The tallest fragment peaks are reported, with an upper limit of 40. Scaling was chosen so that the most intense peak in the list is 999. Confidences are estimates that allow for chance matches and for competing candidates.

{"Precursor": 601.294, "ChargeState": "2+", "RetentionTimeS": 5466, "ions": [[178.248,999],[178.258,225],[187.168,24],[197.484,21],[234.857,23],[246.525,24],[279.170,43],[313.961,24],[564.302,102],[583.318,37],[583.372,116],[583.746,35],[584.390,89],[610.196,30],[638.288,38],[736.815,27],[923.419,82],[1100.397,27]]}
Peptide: YM[Oxidation]DLVDGIFL (confidence 60%)
Precursor neutral mass: 1200.573 Da
What each peak is: 279.170 y2, 564.302 y5, 638.288 b5, 923.419 b8

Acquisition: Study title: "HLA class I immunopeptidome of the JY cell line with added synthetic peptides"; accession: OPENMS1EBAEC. The sample material stems from Homo sapiens. Sample conditions: strain: JY cell line. The peptides were analyzed without enzymatic digestion. Fragmentation by CID.